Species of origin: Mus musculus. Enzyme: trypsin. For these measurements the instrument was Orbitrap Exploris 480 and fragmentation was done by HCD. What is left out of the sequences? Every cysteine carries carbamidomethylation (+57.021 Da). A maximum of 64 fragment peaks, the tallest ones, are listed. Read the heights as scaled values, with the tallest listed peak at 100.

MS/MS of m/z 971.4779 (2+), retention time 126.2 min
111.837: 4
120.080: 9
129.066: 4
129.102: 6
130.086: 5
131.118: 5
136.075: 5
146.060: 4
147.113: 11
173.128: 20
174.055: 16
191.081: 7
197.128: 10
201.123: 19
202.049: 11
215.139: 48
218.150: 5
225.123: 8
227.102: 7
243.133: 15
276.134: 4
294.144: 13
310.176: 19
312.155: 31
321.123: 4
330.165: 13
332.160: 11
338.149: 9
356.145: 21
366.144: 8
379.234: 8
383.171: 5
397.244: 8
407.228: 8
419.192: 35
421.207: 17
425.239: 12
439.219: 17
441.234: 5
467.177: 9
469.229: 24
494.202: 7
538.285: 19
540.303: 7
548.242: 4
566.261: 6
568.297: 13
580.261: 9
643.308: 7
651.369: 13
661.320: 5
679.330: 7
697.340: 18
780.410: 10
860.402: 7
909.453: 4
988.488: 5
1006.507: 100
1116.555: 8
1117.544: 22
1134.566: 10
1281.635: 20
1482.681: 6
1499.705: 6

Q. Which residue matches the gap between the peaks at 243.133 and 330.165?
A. Between the peaks lies a gap of 87.032, matching serine (S), for which the residue mass is 87.032.

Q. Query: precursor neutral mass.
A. That works out to 1940.941 Da: (m/z − 1.00728) × 2.

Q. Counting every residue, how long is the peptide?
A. It contains 15 residues.

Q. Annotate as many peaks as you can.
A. y8 (1006.507); a2 (215.139); int SLW(+31.99) (419.192); b3-H2O (312.155); int PEEL (469.229); y9-NH3 (1117.544); int PEE (356.145); int IS-CO (173.128); y10 (1281.635); int IS (201.123); y2 (310.176); y4 (538.285); int PEELVE (697.340); y3 (439.219); y3-H2O (421.207); b2 (243.133); int PEELV (568.297); b3 (330.165); y5 (651.369); b4-H2O (425.239); y1 (147.113); int LW(+31.99) (332.160); y6 (780.410); y9 (1134.566); imm F (120.080); int W(+31.99)F-CO (338.149); int W(+31.99)F (366.144); b2-H2O (225.123); y9-H2O (1116.555); int PE (227.102); int W(+31.99)FQ (494.202); b5-H2O (643.308); y11 (1499.705); y1-H2O (129.102); y11-NH3 (1482.681); int SLW(+31.99)F (566.261); b5 (661.320); imm Y (136.075); y8-H2O (988.488); y1-NH3 (130.086); y7 (909.453); int FQ (276.134)

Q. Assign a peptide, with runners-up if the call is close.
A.
1. EISLW(+31.99)FQPEELVEYK	90%